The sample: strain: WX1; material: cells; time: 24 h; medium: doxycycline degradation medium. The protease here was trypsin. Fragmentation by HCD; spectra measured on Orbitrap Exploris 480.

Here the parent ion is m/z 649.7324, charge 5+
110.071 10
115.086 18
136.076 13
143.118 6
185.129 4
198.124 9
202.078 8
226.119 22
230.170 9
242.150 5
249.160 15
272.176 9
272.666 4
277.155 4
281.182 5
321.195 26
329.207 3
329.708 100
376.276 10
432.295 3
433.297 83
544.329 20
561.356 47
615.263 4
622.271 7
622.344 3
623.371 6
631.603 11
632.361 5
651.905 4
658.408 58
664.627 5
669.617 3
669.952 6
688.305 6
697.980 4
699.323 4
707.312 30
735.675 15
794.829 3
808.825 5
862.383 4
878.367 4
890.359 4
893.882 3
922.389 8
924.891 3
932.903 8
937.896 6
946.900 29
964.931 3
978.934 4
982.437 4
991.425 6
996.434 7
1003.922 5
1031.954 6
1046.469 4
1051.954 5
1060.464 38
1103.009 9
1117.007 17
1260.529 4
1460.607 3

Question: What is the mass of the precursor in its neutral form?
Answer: 3243.626 Da, which is the difference m/z − 1.00728 multiplied by 5.

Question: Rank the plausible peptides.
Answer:
#1 IYGNNHYEGPDAEHGTHVAGIIAGLPQGK[TMT6plex]: confident, 99%

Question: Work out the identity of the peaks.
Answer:
y(4)^2+: 329.71
y(2): 433.30
y(4): 658.41
y(3): 561.36
b(20)^2+: 1060.46
b(20)^3+: 707.31
b(17)^2+: 946.90
y(4)-NH3^2+: 321.20
int(PQ): 226.12
y(3)-NH3: 544.33
b(21)^2+: 1117.01
a(2): 249.16
immonium Y: 136.08
b(17)^3+: 631.60
immonium H: 110.07
y(1): 376.28
int(PQ-CO): 198.12
tag ion: 230.17
b(18)^2+: 996.43
b(17)-H2O^2+: 937.90
b(8): 991.43
b(19)^2+: 1031.95
b(19)^3+: 688.31
int(AGI): 242.15
b(20)-NH3^2+: 1051.95
b(18)^3+: 664.63
y(3)^2+: 281.18
b(16)^2+: 878.37
b(2): 277.16
b(7): 862.38
y(3)-NH3^2+: 272.67
b(6): 699.32
int(IA): 185.13
b(11): 1260.53
b(13): 1460.61